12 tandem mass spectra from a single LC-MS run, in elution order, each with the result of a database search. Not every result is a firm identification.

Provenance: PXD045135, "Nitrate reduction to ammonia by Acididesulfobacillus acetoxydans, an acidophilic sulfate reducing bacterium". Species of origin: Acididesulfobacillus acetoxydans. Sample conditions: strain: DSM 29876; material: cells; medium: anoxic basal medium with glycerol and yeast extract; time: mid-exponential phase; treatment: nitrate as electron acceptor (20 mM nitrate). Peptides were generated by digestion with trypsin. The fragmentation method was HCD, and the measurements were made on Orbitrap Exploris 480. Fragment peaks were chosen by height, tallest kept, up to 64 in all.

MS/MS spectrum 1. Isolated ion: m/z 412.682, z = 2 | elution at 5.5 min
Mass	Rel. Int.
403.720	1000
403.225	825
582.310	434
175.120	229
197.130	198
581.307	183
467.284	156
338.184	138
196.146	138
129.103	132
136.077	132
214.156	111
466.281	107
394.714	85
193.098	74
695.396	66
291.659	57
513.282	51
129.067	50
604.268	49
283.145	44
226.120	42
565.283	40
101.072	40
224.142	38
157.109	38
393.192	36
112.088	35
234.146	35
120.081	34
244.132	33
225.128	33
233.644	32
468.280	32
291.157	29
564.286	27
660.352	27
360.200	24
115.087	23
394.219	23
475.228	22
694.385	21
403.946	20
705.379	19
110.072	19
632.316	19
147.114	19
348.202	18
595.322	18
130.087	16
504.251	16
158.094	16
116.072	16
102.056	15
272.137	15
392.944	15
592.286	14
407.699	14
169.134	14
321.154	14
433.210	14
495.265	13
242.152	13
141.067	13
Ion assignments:
- y1, 175.120
- y3, 360.200
- y4, 475.228
- y5, 604.268
- y1-H2O, 157.109
- y1-NH3, 158.094
- a2, 193.098
- Imm-Q, 101.072
- Imm-E, 102.056
- Imm-R-NH3, 112.088
- Imm-Y, 136.077
Best match: GYEDGQR
Chance of being right: 90%
Lower-ranked matches: none found
Molecular formula: C33H49N11O14
Explained intensity: 13%

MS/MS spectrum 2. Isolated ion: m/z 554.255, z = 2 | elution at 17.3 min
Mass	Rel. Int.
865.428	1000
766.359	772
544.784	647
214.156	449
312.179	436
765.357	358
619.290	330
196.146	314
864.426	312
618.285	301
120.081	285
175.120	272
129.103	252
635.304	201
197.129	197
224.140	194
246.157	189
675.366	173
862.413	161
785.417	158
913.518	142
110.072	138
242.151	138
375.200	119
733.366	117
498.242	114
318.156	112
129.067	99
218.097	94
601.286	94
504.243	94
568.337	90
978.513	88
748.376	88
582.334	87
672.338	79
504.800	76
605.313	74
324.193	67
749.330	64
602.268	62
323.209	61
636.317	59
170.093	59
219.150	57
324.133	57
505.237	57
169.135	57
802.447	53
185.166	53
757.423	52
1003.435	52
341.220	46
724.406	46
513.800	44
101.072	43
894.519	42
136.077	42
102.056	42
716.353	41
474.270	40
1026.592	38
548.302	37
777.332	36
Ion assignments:
- y1, 175.120
- y2, 246.157
- y3, 375.200
- y4, 474.270
- y5, 605.313
- y6, 733.366
- y7, 862.413
- a2, 218.097
- Imm-Q, 101.072
- Imm-E, 102.056
Best match: NMEQMVEAR
Chance of being right: 90%
Lower-ranked matches: none found
Molecular formula: C43H74N14O16S2
Explained intensity: 11%
Probable second peptide in the scan: QIVFNEEAR (2+, m/z 553.29): b2 242.151, b3 341.220, y4 504.243, y5 618.285, y6 765.357, y7 864.426

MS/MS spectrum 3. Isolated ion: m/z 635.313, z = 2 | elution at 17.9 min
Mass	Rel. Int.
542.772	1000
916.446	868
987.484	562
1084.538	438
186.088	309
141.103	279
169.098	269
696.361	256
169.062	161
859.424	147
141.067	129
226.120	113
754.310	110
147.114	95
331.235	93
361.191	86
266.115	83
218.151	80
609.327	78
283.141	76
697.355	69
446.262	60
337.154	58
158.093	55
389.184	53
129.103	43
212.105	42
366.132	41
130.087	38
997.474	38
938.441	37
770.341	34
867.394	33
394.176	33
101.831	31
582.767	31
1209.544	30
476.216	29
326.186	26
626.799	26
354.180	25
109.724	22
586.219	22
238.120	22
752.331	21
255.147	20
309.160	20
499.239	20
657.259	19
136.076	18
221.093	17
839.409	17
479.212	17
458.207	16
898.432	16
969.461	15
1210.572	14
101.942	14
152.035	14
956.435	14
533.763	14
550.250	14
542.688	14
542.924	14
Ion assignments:
- y1, 147.114
- y2, 218.151
- y3, 331.235
- y4, 446.262
- y5, 609.327
- y6, 696.361
- y7, 859.424
- y8, 916.446
- y9, 987.484
- y10, 1084.538
- y10++, 542.772
- b2, 186.088
- b3, 283.141
- b4, 354.180
- y1-H2O, 129.103
- y1-NH3, 130.087
- y8-H2O, 898.432
- y10-H2O++, 533.763
- b2-NH3, 169.062
- b3-NH3, 266.115
- b4-NH3, 337.154
- b5-NH3, 394.176
- a2, 158.093
- a3, 255.147
- a4, 326.186
- parent-NH3++, 626.799
- internal PA-CO, 141.103
- internal PA, 169.098
- internal NP, 212.105
- internal GY, 221.093
- internal PAG, 226.120
- internal SYD, 366.132
- internal PAGY, 389.184
- internal PAGYS, 476.216
- internal SYDL, 479.212
- Imm-Y, 136.076
Best match: ANPAGYSYDLAK
Chance of being right: 99%
Lower-ranked matches: none found
Molecular formula: C57H84N14O19
Explained intensity: 86%

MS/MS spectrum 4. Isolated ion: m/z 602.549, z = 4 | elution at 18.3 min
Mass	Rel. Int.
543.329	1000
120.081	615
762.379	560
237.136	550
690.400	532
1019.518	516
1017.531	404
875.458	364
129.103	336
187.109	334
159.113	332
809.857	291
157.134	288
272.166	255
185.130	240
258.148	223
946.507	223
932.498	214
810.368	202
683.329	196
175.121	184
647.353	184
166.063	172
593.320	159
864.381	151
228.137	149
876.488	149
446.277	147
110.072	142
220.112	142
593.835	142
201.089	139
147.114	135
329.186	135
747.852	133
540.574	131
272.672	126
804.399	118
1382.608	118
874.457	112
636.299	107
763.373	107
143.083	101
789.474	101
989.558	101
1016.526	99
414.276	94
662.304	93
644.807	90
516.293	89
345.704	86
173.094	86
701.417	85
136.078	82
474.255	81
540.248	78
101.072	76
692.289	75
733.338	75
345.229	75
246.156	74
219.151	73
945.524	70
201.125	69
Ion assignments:
- y1, 175.121
- y3, 345.229
- y4, 446.277
- y5, 543.329
- y5++, 272.166
- y6, 690.400
- y6++, 345.704
- y7, 789.474
- b2, 237.136
- b12++, 644.807
- b15++, 809.857
- b15+++, 540.248
- y15-NH3++, 810.368
- b12-NH3++, 636.299
- Imm-Q, 101.072
- Imm-H, 110.072
- Imm-F, 120.081
Best match: VHPNSHVNMGQSTNDVFPTAVR
Chance of being right: 90%
Lower-ranked matches: none found
Molecular formula: C102H159N33O33S
Explained intensity: 36%
Probable second peptide in the scan: ALSGIDSLQSGR (2+, m/z 602.32): b2 185.130, b4 329.186, y6 647.353, y7 762.379, y10 1019.518

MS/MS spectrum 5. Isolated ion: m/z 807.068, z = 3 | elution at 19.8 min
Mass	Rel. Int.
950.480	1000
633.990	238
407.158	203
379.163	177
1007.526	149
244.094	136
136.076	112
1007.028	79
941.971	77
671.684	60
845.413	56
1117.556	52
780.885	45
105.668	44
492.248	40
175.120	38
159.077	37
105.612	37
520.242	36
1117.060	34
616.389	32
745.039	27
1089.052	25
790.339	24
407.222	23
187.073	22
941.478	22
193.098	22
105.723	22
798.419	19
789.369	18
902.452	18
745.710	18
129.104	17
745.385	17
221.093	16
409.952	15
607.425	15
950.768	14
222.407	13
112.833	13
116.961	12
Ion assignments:
- y1, 175.120
- y5, 616.389
- y13++, 780.885
- y14++, 845.413
- y16++, 950.480
- y17++, 1007.028
- y19++, 1117.060
- b2, 187.073
- b3, 244.094
- b4, 407.158
- b5, 520.242
- y16-H2O++, 941.478
- y16-NH3++, 941.971
- a2, 159.077
- a4, 379.163
- a5, 492.248
- internal GY-CO, 193.098
- internal GY, 221.093
- Imm-Y, 136.076
- y17++ isotope, 1007.526
- y19++ isotope, 1117.556
Best match: DAGYIPLENKEEAEEDRTAIR
Chance of being right: 90%
Lower-ranked matches: none found
Molecular formula: C102H163N29O39
Explained intensity: 78%

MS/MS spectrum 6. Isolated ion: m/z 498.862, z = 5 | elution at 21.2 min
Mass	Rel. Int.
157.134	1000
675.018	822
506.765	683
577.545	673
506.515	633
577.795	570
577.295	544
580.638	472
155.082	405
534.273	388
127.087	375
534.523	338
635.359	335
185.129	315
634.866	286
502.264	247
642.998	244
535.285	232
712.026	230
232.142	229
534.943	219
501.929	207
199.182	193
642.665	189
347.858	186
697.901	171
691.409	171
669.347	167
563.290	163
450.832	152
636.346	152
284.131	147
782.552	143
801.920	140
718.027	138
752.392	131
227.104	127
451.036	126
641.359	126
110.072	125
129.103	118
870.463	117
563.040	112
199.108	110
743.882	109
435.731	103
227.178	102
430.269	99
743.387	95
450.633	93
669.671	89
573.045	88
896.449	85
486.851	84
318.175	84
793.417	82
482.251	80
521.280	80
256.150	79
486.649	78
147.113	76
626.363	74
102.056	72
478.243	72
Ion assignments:
- y2, 232.142
- y9++, 521.280
- y9+++, 347.858
- y12+++, 478.243
- y13++, 752.392
- y13+++, 501.929
- y14++, 801.920
- y14+++, 534.943
- y15++, 870.463
- y15+++, 580.638
- y16+++, 642.665
- y17+++, 675.018
- y18+++, 718.027
- y19^5, 450.633
- b2, 185.129
- y10-NH3++, 577.295
- y13-H2O++, 743.387
- y13-NH3++, 743.882
- y14-NH3++, 793.417
- a2, 157.134
- Imm-E, 102.056
- Imm-H, 110.072
- y19^5 isotope, 450.832
- y19^5 2nd isotope, 451.036
- y13+++ isotope, 502.264
- y10-NH3++ isotope, 577.795
- y16+++ isotope, 642.998
Best match: ALGPEPWHVAYVEPSRRPTDGR
Chance of being right: 90%
Lower-ranked matches: none found
Molecular formula: C111H168N34O32
Explained intensity: 47%

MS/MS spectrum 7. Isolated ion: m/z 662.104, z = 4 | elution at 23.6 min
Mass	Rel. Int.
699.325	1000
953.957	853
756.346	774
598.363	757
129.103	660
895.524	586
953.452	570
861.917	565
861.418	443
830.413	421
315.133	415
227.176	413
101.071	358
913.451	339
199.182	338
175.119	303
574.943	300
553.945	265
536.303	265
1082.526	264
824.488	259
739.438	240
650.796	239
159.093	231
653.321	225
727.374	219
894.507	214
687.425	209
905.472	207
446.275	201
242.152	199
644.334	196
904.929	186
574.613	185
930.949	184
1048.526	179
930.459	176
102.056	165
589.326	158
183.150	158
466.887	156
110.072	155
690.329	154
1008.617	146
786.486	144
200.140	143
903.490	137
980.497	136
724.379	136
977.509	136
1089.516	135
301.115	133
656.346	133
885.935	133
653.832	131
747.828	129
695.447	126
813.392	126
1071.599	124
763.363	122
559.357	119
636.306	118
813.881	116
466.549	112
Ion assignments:
- y1, 175.119
- y8, 977.509
- y9, 1048.526
- y12++, 724.379
- y14++, 830.413
- y14+++, 553.945
- y16++, 930.459
- b4, 446.275
- b5, 559.357
- b6, 687.425
- b7, 786.486
- y6-H2O, 763.363
- y15-H2O++, 885.935
- Imm-Q, 101.071
- Imm-E, 102.056
- Imm-H, 110.072
Best match: KFVALQVAEPDVHYAPVKEDAYR
Chance of being right: 90%
Lower-ranked matches: none found
Molecular formula: C122H185N31O35
Explained intensity: 19%

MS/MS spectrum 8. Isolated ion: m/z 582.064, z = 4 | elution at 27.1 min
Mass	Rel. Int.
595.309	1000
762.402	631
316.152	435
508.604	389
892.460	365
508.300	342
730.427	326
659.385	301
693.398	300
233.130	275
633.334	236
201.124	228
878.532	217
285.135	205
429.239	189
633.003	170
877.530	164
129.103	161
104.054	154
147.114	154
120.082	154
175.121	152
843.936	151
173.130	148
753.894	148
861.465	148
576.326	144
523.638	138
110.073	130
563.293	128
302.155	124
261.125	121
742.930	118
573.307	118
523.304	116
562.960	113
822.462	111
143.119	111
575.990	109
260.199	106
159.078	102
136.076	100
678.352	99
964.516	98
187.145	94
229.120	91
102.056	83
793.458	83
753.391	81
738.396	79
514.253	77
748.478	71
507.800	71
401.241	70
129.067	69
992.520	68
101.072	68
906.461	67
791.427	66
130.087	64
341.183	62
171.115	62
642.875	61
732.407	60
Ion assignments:
- y1, 175.121
- y13++, 762.402
- y13+++, 508.604
- y14++, 843.936
- y14+++, 562.960
- y15++, 892.460
- y15+++, 595.309
- y16+++, 633.003
- b2, 201.124
- b3, 316.152
- b4, 429.239
- y13-H2O++, 753.391
- y13-NH3++, 753.894
- a2, 173.130
- a4, 401.241
- internal DL, 229.120
- internal PY-CO, 233.130
- internal PY, 261.125
- Imm-E, 102.056
- Imm-M, 104.054
- Imm-H, 110.073
- Imm-Y, 136.076
- y14+++ isotope, 563.293
- y16+++ isotope, 633.334
Best match: LSDLLPYPMIVREEGSGHRR
Chance of being right: 90%
Lower-ranked matches: none found
Molecular formula: C101H165N31O30S
Explained intensity: 52%
Probable second peptide in the scan: GIMMAGGGSLLR (2+, m/z 581.81): b2 171.115, b3 302.155, y7 659.385, y8 730.427, y9 861.465

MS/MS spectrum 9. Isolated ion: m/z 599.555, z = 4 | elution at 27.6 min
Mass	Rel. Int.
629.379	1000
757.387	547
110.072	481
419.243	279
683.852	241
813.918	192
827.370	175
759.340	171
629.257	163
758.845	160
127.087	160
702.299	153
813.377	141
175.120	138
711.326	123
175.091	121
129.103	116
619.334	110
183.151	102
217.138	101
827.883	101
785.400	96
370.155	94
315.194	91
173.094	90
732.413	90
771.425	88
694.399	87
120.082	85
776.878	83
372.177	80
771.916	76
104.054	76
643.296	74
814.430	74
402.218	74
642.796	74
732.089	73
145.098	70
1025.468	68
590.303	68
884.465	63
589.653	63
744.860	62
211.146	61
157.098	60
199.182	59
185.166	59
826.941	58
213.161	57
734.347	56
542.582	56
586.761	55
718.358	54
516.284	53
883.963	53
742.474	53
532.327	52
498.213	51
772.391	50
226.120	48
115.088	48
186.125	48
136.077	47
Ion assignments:
- y1, 175.120
- y3, 419.243
- y4, 532.327
- y5, 629.379
- y5++, 315.194
- y13++, 771.425
- y15+++, 589.653
- b3, 370.155
- b5, 498.213
- b6, 629.257
- b13++, 702.299
- b14++, 758.845
- b15++, 827.370
- y3-NH3, 402.218
- y14-NH3++, 826.941
- internal IP-CO, 183.151
- internal IP, 211.146
- internal PQ, 226.120
- Imm-M, 104.054
- Imm-H, 110.072
- Imm-F, 120.082
- b14++ isotope, 759.340
Best match: TMHAGMPQGPEHELHIPLPFR
Chance of being right: 99%
Lower-ranked matches: none found
Molecular formula: C107H163N31O28S2
Explained intensity: 48%

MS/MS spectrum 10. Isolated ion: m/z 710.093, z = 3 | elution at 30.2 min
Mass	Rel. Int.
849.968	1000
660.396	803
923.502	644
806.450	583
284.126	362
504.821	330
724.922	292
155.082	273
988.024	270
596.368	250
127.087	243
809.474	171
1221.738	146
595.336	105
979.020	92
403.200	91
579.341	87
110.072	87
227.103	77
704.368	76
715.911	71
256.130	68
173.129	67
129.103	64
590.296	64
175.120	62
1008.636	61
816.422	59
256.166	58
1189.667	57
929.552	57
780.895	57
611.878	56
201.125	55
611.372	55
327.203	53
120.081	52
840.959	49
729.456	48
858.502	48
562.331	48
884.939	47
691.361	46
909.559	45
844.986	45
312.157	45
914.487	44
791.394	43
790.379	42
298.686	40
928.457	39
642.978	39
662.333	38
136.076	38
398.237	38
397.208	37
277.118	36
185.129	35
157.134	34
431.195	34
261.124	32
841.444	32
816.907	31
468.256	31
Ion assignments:
- y11, 1221.738
- y11++, 611.372
- y15++, 809.474
- y16++, 844.986
- b2, 185.129
- b3, 256.166
- b4, 327.203
- y1-H2O, 129.103
- a2, 157.134
- y11++ isotope, 611.878
Best match: LAAALAPEGLPLAEIRPAVQK
Chance of being right: 90%
Lower-ranked matches: none found
Molecular formula: C97H166N26O27
Explained intensity: 9%
Probable second peptide in the scan: GPEFSYEPVDVSLIPPRAR (3+, m/z 710.38): b2 155.082, y1 175.120, b3 284.126, b4 431.195, y5 596.368, y9 1008.636

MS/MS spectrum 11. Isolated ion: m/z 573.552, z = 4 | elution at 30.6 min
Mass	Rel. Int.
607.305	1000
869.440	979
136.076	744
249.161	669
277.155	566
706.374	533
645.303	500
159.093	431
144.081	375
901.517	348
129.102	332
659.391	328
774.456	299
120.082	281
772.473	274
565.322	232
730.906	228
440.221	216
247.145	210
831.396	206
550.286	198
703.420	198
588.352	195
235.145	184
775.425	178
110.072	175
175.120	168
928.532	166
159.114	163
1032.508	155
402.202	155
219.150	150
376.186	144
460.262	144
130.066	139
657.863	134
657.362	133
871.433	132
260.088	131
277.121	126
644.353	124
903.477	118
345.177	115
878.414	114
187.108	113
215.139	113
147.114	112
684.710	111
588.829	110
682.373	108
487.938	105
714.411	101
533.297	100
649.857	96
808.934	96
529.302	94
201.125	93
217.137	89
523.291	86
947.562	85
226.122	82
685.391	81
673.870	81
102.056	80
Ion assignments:
- y1, 147.114
- y3++, 159.114
- y6, 703.420
- y9, 928.532
- y10++, 533.297
- y13++, 682.373
- y14++, 730.906
- b5, 645.303
- b6, 831.396
- y1-H2O, 129.102
- y13-NH3++, 673.870
- Imm-E, 102.056
- Imm-H, 110.072
- Imm-W, 159.093
Best match: LREMDWPQGLHPAGSLWAVK
Chance of being right: 90%
Lower-ranked matches: none found
Molecular formula: C105H159N29O27S
Explained intensity: 20%
Probable second peptide in the scan: LYYVGPMFR (2+, m/z 573.30): y1 175.120, b2 277.155, b3 440.221, y4 550.286, y5 607.305, y6 706.374, y7 869.440, y8 1032.508

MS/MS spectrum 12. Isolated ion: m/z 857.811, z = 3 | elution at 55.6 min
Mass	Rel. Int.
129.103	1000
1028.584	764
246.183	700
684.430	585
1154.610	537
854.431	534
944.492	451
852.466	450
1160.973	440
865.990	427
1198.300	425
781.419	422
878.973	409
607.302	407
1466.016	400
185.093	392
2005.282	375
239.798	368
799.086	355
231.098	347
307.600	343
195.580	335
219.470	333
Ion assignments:
- y2, 246.183
- y6, 684.430
- y9, 1028.584
- b8, 854.431
- b16++, 878.973
- b17++, 944.492
- y1-H2O, 129.103
- b11-H2O++, 607.302
- b21-H2O++, 1154.610
- internal ET, 231.098
Best match: TGRDPVEVFETALKNVMPVLEVK
Chance of being right: 60%
Lower-ranked matches: something unlisted, probability 40%